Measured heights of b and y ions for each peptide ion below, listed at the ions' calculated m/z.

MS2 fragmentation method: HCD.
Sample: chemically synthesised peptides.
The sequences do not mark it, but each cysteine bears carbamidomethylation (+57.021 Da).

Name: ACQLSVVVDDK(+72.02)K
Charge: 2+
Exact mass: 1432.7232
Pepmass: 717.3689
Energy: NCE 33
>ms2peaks
147.113/77.3[y1] 347.229/68.0[y2] 462.256/21.1[y3]
577.283/48.2[y4] 676.351/59.5[y5] 775.420/61.3[y6]
874.488/38.2[y7] 961.520/100.0[y8] 1074.604/38.8[y9]

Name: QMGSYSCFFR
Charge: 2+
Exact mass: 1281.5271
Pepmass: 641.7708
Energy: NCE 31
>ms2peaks
175.119/100.0[y1] 260.106/3.5[b2] 317.128/6.8[b3]
322.187/18.4[y2] 404.160/5.5[b4] 469.256/26.8[y3]
577.742/2.0[y9(2+)] 629.286/29.4[y4] 716.318/68.2[y5]
879.382/31.8[y6] 966.414/13.8[y7] 1023.435/68.0[y8]
1154.476/5.3[y9]

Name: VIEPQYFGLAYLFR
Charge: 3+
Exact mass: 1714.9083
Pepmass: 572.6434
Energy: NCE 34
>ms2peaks
175.119/23.5[y1] 213.160/23.0[b2] 299.671/1.7[y4(2+)]
322.187/23.6[y2] 342.202/8.1[b3] 435.271/42.2[y3]
567.314/16.4[b5] 598.335/74.2[y4] 669.372/90.2[y5]
730.377/19.6[b6] 782.456/18.7[y6] 839.477/100.0[y7]
934.467/16.3[b8] 986.546/34.9[y8] 1047.551/3.4[b9]
1149.609/19.9[y9] 1277.668/2.6[y10]

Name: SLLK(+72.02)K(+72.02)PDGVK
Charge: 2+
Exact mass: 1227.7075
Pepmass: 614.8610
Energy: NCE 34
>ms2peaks
147.113/33.3[y1] 201.123/68.5[b2] 258.145/4.5[y5(2+)]
303.203/26.2[y3] 314.207/31.9[b3] 418.230/6.8[y4]
458.261/21.1[y7(2+)] 514.324/19.2[b4] 514.803/90.7[y8(2+)]
515.282/100.0[y5] 715.398/85.2[y6] 915.515/65.8[y7]
1028.599/67.9[y8]

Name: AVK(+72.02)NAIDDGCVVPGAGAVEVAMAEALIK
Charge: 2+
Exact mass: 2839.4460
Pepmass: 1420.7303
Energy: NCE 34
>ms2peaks
147.113/5.1[y1] 171.113/5.9[b2] 260.197/8.6[y2]
371.229/40.6[b3] 373.281/8.4[y3] 444.318/14.5[y4]
485.272/19.8[b4] 556.309/69.2[b5] 573.361/10.3[y5]
644.398/17.2[y6] 669.393/17.1[b6] 775.438/13.7[y7]
784.420/3.9[b7] 846.475/28.3[y8] 899.447/5.8[b8]
943.000/4.1[y19(2+)] 945.544/10.0[y9] 956.468/13.2[b9]
1074.586/9.6[y10] 1173.655/8.1[y11] 1301.713/8.5[y13]
1372.750/4.4[y14] 1429.772/4.5[y15] 1526.825/100.0[y16]
1625.893/12.6[y17] 1724.962/4.1[y18]

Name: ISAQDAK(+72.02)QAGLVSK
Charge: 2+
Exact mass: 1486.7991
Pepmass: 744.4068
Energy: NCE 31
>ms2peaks
147.113/26.1[y1] 201.123/50.4[b2] 234.145/100.0[y2]
272.160/10.9[b3] 333.213/47.9[y3] 400.219/15.8[b4]
446.297/14.5[y4] 451.769/1.4[y8(2+)] 457.733/0.1[b8(2+)]
487.287/0.7[y9(2+)] 493.251/0.6[b9(2+)] 503.319/51.5[y5]
515.246/15.3[b5] 521.762/0.3[b10(2+)] 574.356/56.2[y6]
578.304/0.3[b11(2+)] 586.283/17.2[b6] 608.830/8.7[y11(2+)]
627.838/0.6[b12(2+)] 644.349/9.7[y12(2+)] 687.865/0.7[y13(2+)]
702.414/49.8[y7] 902.531/59.0[y8] 914.458/1.6[b8]
973.568/48.1[y9] 985.495/3.5[b9] 1042.516/4.0[b10]
1088.595/77.3[y10] 1155.600/2.4[b11] 1216.653/16.0[y11]
1287.690/19.2[y12] 1341.701/0.3[b13] 1374.722/10.6[y13]

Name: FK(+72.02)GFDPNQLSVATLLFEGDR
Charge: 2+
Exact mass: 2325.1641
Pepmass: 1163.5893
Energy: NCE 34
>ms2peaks
175.119/47.8[y1] 347.167/38.3[y3] 348.192/66.7[b2]
405.213/60.5[b3] 476.210/16.2[y4] 552.282/10.3[b4]
623.278/33.4[y5] 667.309/14.1[b5] 736.362/31.4[y6]
849.446/23.1[y7] 950.494/22.2[y8] 1021.531/53.0[y9]
1120.600/17.6[y10] 1207.632/100.0[y11] 1320.716/38.6[y12]
1448.774/13.5[y13] 1659.870/89.1[y15] 1774.897/10.0[y16]
1980.011/12.6[b17]

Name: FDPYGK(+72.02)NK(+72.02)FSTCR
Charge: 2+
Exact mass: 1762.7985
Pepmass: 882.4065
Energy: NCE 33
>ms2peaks
175.119/18.3[y1] 263.103/6.2[b2] 360.155/5.5[b3]
523.219/34.0[b4] 621.295/2.7[b9(2+)] 621.301/2.3[y9(2+)]
780.356/4.9[b6] 808.872/4.9[y12(2+)] 1241.584/100.0[b9]
1241.594/29.5[y9]

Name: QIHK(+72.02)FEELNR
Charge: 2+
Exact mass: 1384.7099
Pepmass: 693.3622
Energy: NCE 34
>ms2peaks
175.119/29.6[y1] 242.150/3.5[b2] 289.162/5.8[y2]
379.209/31.3[b3] 402.246/17.0[y3] 504.261/2.3[y7(2+)]
531.289/15.9[y4] 572.791/67.5[y8(2+)] 579.325/3.0[b4]
629.333/2.7[y9(2+)] 660.331/27.0[y5] 807.400/100.0[y6]
855.436/2.7[b6] 1007.516/99.3[y7] 1144.575/74.8[y8]

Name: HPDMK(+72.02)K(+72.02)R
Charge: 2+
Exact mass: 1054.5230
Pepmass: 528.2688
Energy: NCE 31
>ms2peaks
175.119/13.2[y1] 235.119/41.4[b2] 350.146/1.8[b3]
353.699/1.0[y4(2+)] 375.235/9.7[y2] 459.739/72.6[y6(2+)]
481.186/0.5[b4] 575.351/3.9[y3] 681.302/3.7[b5]
706.392/29.1[y4] 821.419/39.2[y5] 881.419/2.1[b6]
918.471/100.0[y6]